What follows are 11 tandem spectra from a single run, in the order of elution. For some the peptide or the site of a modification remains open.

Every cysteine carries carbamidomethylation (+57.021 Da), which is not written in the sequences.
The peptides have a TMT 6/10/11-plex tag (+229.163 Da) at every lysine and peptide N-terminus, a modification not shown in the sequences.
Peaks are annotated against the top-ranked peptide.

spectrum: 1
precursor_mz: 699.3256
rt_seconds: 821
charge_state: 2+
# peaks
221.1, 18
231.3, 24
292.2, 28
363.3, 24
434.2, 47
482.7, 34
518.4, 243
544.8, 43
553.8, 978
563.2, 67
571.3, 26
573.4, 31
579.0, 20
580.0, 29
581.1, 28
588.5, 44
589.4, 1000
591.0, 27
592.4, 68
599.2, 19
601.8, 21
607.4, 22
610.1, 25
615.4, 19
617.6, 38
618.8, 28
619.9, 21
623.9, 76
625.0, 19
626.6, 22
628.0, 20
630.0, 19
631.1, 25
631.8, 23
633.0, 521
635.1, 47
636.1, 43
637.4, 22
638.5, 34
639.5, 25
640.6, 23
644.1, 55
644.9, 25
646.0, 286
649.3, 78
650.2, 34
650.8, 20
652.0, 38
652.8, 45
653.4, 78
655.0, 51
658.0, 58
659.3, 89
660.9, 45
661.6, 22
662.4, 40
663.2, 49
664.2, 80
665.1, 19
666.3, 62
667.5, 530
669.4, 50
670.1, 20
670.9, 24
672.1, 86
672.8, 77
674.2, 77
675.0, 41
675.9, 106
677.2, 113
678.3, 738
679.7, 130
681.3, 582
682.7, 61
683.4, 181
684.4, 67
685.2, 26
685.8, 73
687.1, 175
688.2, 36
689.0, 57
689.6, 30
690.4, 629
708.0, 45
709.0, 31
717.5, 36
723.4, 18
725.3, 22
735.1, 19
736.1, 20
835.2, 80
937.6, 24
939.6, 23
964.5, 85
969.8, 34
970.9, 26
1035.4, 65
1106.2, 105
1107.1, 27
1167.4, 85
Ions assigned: y2 at 221.1, y3 at 292.2, y5 at 434.2, y6 at 563.2, b3 at 592.4, precursor-H2O++ at 690.4, b6 at 835.2, b7 at 964.5, b8 at 1035.4
Interpretation: SQM[Oxidation]SGVEAAASD
Probability correct: 90%
PTMs: oxidation on M3
Species: Homo sapiens
Observed mass: 1396.637 Da

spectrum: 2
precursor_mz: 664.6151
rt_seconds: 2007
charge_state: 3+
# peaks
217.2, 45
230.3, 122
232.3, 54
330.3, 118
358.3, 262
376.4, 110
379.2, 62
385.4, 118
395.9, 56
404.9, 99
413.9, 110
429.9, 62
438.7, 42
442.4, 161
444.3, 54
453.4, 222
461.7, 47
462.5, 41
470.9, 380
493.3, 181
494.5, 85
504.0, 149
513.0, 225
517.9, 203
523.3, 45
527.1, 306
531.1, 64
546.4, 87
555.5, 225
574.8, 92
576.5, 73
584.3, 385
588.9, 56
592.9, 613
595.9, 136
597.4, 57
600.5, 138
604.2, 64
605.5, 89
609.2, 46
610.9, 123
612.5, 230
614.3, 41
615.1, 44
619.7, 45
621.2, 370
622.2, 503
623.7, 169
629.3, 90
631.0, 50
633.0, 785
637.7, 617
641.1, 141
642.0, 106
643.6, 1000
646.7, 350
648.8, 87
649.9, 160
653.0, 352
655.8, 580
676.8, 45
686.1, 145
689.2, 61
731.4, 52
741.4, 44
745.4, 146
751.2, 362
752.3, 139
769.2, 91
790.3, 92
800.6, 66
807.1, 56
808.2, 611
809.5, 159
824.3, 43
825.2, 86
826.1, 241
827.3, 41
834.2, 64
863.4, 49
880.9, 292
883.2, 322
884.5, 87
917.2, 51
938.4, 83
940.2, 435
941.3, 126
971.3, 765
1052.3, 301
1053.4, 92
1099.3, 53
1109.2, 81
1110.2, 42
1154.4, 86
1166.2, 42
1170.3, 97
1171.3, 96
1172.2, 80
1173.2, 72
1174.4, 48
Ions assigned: y9++ at 470.9, b8++ at 527.1, b10-H2O++ at 574.8, y11++ at 592.9, b4-H2O at 604.2, y12++ at 621.2, b4 at 622.2, b5 or y14++ at 751.2, y6 at 769.2, b6-H2O at 790.3, b6 or y16++ at 808.2, y7 at 826.1, y7 iso1 at 827.3, b15++ at 880.9, y8 at 883.2, y9 at 940.2, y9 iso1 at 941.3, b8 at 1052.3, b8 iso1 at 1053.4
Interpretation: M[Oxidation]GGMEGPFGGGM[Dioxidation]ENMGR
Probability correct: 45%
Close rivals: M[Oxidation]GGMEGPFGGGMENM[Dioxidation]GR (25%); MGGM[Oxidation]EGPFGGGM[Dioxidation]ENMGR (20%)
The fragments leave the site open.
Species: Homo sapiens
Observed mass: 1990.823 Da

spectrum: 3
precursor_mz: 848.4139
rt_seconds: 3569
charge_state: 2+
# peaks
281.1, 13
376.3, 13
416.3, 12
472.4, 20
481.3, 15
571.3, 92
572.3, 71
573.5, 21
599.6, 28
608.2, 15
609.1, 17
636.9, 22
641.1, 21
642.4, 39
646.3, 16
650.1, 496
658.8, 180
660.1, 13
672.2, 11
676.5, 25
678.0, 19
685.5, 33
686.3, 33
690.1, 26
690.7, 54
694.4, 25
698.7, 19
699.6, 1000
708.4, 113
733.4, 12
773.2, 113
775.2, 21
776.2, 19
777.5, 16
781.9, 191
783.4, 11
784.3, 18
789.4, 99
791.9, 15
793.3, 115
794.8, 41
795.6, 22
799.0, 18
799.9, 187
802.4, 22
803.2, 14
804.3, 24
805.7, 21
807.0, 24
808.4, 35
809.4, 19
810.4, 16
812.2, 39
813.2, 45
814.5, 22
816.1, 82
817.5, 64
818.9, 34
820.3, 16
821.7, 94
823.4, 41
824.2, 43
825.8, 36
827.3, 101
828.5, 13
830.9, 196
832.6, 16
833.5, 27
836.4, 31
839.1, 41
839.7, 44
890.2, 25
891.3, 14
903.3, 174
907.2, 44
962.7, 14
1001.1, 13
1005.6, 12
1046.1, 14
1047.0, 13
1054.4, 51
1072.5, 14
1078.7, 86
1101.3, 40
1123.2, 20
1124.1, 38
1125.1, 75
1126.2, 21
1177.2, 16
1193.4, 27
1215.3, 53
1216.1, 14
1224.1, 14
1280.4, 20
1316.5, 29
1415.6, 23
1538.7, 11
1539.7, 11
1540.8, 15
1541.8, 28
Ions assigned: b3 at 571.3, b4 at 642.4, y7-H2O at 775.2, b5 at 789.4, y7 at 793.3, y8-NH3 at 890.2, y8-NH3 iso1 at 891.3, b6 at 903.3, y8 at 907.2, y9 at 1054.4, b8 at 1101.3, b10 at 1316.5, b11 at 1415.6
Interpretation: NQVAM[Oxidation]NPTNTVFD
Probability correct: 90%
PTMs: oxidation on M5
Species: Homo sapiens
Observed mass: 1694.813 Da

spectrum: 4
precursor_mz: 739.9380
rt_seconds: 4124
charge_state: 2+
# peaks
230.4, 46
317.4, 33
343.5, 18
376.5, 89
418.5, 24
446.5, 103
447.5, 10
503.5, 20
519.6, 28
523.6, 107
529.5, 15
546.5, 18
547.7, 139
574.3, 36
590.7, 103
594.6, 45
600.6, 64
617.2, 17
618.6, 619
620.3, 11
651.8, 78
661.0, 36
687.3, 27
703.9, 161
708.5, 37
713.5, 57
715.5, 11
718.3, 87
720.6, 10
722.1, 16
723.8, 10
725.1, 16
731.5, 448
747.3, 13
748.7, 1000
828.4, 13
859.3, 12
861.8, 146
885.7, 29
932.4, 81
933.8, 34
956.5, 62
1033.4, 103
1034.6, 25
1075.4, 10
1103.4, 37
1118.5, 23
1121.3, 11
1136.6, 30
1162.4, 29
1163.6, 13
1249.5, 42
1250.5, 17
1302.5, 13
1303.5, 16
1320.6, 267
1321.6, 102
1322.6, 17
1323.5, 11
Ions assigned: b1 at 317.4, y1 at 376.5, a2 at 418.5, b2 at 446.5, b2 iso1 at 447.5, a3 at 519.6, y2 at 523.6, b3 at 547.7, a4 at 590.7, y3 at 594.6, b4-H2O at 600.6, b4 at 618.6, y4 at 651.8, b5-H2O at 713.5, y5 at 748.7, y6 at 861.8, b7 at 885.7, b8 at 956.5
Interpretation: SETALPGAFK
Probability correct: 99%
PTMs: only the fixed ones
Species: Homo sapiens
Observed mass: 1477.861 Da

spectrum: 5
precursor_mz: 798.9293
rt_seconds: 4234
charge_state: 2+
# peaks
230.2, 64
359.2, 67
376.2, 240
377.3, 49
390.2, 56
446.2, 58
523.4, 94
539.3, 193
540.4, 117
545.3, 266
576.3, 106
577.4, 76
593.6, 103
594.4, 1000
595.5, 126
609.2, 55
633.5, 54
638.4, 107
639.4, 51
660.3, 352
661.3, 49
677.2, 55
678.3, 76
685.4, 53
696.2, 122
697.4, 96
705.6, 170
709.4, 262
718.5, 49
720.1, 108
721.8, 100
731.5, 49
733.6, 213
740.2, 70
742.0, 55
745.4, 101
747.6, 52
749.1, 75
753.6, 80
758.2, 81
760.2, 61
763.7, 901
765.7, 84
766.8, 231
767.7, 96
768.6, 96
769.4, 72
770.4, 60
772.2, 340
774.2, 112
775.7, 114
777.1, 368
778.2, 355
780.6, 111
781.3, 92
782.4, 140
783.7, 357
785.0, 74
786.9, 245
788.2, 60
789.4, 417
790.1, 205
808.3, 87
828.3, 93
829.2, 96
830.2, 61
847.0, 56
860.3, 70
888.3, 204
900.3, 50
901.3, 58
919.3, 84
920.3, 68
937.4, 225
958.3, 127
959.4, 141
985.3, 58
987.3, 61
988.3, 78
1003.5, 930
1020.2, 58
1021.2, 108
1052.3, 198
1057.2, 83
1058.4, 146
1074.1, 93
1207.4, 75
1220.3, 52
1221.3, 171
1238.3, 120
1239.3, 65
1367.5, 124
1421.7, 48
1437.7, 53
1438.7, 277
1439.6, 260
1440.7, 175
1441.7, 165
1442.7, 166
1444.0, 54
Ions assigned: y1-NH3 at 359.2, y1 at 376.2, y1 iso1 at 377.3, y2 at 523.4, b3 at 545.3, y3-H2O at 576.3, y3 at 594.4, y3 iso1 at 595.5, b4 at 660.3, b4 iso1 at 661.3, y4 at 709.4, b5 at 789.4, y5 at 808.3, b6 at 888.3, y6 at 937.4, b7-H2O at 985.3, b7 at 1003.5, y7 at 1052.3
Interpretation: SLDDEVN[Deamidated]AFK
Probability correct: 99%
PTMs: deamidation on N7
Species: Homo sapiens
Observed mass: 1595.844 Da

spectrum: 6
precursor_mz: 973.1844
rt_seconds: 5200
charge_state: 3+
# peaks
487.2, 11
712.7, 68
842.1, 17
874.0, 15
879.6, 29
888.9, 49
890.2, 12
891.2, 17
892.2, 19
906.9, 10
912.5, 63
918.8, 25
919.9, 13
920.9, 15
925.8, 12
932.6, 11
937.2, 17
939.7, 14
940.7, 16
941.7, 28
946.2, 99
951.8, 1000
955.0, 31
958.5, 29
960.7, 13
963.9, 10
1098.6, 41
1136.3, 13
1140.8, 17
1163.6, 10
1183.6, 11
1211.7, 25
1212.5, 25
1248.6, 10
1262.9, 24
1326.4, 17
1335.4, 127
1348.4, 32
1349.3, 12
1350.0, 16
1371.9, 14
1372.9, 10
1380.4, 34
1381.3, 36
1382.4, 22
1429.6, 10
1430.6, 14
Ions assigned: y8++ at 712.7, y16++ at 1098.6
Interpretation: QESM[Oxidation]PFAVVGSDKEYQVNGK as its M+1 isotope
Probability correct: 80%
Observed mass: 2916.531 Da (M+1 peak)

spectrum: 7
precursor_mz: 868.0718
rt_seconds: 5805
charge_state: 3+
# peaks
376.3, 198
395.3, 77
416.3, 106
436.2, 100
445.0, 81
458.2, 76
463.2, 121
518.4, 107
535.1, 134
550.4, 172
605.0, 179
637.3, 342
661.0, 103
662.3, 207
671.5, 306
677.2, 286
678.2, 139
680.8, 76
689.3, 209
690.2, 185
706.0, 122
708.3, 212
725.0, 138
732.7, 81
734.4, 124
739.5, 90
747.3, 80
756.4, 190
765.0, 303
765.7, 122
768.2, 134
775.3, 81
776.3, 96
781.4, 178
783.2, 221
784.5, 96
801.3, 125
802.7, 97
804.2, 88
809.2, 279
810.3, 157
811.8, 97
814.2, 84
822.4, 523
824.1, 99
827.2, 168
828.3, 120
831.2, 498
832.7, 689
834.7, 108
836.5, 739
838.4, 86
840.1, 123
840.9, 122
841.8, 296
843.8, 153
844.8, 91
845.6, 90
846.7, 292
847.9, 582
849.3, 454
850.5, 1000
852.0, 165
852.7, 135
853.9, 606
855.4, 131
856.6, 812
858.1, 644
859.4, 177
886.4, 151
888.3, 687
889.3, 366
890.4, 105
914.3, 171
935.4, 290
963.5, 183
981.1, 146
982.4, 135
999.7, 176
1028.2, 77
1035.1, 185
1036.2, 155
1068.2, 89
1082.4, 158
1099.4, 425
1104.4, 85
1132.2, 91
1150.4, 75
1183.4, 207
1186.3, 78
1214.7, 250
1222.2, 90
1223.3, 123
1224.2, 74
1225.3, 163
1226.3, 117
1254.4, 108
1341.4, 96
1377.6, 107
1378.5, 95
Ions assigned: y3 at 436.2, b3 at 458.2, b5 at 662.3, y6 at 677.2, y6 iso1 at 678.2, y15++ at 689.3, y7 at 734.4, b15++ at 784.5, b6 at 809.2, b6 iso1 at 810.3, y8-NH3 at 814.2, y8 at 831.2, b16++ at 858.1, b17++ at 886.4, y9 at 888.3, y9 iso1 at 889.3, b19++ at 963.5, b24++ at 1214.7, y15 at 1377.6, y15 iso1 at 1378.5
Interpretation: GGNFGFGDSR[Deamidated]GGGGNFGPGPGSNFR
Probability correct: 55%
Close rivals: GGNFGFGDSRGGGGN[Deamidated]FGPGPGSNFR (40%)
The fragments leave the site open.
Species: Homo sapiens
Observed mass: 2601.194 Da

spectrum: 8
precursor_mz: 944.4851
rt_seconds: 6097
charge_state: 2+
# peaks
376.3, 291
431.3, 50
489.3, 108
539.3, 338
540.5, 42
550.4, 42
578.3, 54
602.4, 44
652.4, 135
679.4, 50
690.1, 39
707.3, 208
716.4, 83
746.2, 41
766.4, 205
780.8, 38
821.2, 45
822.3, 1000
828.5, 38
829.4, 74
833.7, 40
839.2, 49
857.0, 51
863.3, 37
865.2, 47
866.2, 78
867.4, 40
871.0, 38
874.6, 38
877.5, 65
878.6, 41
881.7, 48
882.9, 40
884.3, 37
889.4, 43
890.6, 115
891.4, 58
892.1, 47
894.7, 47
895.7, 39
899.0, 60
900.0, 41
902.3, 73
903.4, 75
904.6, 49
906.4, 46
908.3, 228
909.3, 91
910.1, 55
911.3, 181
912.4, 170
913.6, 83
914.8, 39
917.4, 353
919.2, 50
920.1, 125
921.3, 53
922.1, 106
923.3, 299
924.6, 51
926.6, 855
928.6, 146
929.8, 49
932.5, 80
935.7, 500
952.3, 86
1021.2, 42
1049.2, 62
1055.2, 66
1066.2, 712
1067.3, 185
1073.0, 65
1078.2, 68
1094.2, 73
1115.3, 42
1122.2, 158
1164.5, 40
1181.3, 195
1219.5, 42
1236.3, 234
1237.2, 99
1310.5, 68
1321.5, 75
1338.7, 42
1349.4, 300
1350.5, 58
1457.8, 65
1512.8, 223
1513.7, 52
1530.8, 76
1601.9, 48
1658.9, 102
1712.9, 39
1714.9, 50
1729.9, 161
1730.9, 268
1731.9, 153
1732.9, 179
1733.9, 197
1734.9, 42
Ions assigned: y1 at 376.3, b3 at 431.3, y2 at 539.3, y2 iso1 at 540.5, b4 at 578.3, y3 at 652.4, a5 at 679.4, b5 at 707.3, y4 at 766.4, b6 at 822.3, a7 at 908.3, b7-NH3 at 919.2, precursor-H2O++ at 935.7, y5 at 952.3, y6 at 1066.2, y6 iso1 at 1067.3, b8 at 1122.2, y7-NH3 at 1164.5, y7 at 1181.3, b9-NH3 at 1219.5, b9 at 1236.3, b9 iso1 at 1237.2, y8 at 1310.5, b10 at 1349.4, b10 iso1 at 1350.5, y9 at 1457.8, b11 at 1512.8, b11 iso1 at 1513.7
Interpretation: GGSFEN[Deamidated]NWNIYK
Probability correct: 90%
Close rivals: GGSFENN[Deamidated]WNIYK (10%)
The fragments leave the site open.
PTMs: deamidation on N6
Species: Homo sapiens
Observed mass: 1886.956 Da

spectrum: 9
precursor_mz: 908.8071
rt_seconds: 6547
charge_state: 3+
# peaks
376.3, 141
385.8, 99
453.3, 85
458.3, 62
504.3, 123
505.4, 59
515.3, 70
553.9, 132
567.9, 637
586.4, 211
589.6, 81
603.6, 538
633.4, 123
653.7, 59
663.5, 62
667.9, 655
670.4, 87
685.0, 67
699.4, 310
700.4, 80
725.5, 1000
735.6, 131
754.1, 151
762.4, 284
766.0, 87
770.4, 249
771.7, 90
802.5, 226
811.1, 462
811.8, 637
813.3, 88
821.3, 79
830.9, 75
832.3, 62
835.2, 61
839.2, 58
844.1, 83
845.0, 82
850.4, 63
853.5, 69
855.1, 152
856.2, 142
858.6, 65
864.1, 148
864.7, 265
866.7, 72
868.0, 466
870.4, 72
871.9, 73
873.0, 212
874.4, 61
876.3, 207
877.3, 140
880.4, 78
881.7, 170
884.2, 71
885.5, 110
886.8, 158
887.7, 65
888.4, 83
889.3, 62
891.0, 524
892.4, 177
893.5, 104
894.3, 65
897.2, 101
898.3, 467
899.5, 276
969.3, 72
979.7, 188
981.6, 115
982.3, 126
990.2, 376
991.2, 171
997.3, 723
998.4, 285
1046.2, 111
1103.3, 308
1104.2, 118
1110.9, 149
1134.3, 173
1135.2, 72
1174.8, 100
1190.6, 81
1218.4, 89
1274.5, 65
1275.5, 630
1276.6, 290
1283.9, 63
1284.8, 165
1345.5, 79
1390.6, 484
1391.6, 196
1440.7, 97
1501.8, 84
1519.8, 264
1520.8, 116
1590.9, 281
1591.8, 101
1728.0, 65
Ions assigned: y1 at 376.3, b2 at 458.3, y2 at 504.3, b3 at 515.3, b9++ at 567.9, b4 at 586.4, b10++ at 603.6, y3 at 633.4, b11++ at 667.9, b5 at 699.4, b5 iso1 at 700.4, b12++ at 725.5, b13++ at 754.1, y4 at 762.4, b6 at 770.4, b14++ at 811.8, y13++ at 864.7, b15++ at 868.0, a7 at 870.4, y5-NH3 at 874.4, b7-H2O at 880.4, y5 at 891.0, b7 at 898.3, b7 iso1 at 899.5, b17++ at 982.3, y6 at 990.2, y6 iso1 at 991.2, b8 at 997.3, b8 iso1 at 998.4, b18++ at 1046.2, y7 at 1103.3, y7 iso1 at 1104.2, b19++ at 1110.9, y19++ or b9 at 1134.3, y20++ at 1190.6, y8 at 1218.4, y9 at 1275.5, y9 iso1 at 1276.6, y10 at 1390.6, y10 iso1 at 1391.6
Interpretation: DLGALAQVHAEN[Deamidated]GDIVEEEQK
Probability correct: 98%
PTMs: deamidation on N12
Species: Homo sapiens
Observed mass: 2723.399 Da

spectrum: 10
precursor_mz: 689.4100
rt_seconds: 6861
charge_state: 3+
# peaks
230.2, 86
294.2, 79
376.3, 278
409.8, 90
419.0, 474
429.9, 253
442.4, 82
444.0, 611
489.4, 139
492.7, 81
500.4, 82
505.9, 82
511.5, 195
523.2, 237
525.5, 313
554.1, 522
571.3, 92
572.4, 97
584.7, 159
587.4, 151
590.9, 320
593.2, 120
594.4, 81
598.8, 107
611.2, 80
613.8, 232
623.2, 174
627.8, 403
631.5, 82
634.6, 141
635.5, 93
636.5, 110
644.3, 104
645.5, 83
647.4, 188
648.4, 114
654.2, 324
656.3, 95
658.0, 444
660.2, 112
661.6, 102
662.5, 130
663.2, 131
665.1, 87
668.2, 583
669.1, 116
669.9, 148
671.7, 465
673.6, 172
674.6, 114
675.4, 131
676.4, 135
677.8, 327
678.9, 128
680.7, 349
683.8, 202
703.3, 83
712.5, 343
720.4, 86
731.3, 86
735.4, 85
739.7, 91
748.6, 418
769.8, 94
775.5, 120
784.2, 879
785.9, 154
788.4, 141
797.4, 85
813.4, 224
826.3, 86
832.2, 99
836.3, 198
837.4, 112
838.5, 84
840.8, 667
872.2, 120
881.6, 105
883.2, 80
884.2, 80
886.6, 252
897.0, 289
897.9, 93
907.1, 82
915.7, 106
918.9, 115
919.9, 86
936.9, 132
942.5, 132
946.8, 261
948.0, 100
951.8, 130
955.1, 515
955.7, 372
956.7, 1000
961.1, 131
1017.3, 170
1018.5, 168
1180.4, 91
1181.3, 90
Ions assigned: b1++ at 294.2, b4++ at 444.0, y4 at 500.4, b5++ at 525.5, b6++ at 554.1, y5 at 571.3, b1 at 587.4, y10++ at 590.9, b7++ at 627.8, b9++ at 748.6, b10++ at 784.2, y7 at 813.4, b11++ at 840.8, b4 at 886.6, b12++ at 897.0, b13++ at 946.8
Interpretation: KLGEYGFQNALIVR
Probability correct: 99%
PTMs: only the fixed ones
Species: Bos taurus
Observed mass: 2065.208 Da

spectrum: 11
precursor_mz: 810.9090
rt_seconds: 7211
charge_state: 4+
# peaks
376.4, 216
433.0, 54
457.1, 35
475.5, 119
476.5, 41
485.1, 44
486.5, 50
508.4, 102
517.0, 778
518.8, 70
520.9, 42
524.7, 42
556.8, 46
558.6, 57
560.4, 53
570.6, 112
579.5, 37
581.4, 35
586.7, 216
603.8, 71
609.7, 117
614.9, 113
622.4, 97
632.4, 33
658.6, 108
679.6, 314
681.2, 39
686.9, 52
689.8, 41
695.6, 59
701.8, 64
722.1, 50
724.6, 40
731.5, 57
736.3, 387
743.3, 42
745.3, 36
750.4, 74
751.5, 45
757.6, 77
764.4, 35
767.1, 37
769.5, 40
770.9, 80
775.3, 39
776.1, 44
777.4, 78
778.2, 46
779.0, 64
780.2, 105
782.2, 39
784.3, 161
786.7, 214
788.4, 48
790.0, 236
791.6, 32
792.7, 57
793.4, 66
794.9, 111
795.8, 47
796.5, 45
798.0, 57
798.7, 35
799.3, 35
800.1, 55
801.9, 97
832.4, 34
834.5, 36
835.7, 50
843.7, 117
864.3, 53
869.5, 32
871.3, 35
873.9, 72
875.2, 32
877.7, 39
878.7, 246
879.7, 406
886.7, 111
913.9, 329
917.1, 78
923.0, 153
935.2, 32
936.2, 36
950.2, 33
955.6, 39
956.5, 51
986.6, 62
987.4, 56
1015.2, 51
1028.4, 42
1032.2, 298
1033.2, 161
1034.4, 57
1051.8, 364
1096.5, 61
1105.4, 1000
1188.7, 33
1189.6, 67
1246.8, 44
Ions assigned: no ion series assigned
Interpretation: unassigned
Observed mass: 3239.607 Da

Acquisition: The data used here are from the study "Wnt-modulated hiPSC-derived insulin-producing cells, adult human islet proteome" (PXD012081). The sample analysed here came from Homo sapiens. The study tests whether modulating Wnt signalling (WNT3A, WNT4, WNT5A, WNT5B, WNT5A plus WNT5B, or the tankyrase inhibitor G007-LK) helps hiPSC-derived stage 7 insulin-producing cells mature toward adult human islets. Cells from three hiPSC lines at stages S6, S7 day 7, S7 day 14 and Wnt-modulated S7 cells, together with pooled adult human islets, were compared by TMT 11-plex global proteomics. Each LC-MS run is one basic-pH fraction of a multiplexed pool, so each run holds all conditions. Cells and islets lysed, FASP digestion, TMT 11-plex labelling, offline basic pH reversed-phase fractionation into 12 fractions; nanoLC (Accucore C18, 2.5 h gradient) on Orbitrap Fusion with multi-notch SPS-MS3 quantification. Peptides were produced with trypsin as the protease. Fragmentation by CID; spectra measured on Orbitrap Fusion. Fragments were measured at unit resolution, so match them within 0.5 m/z.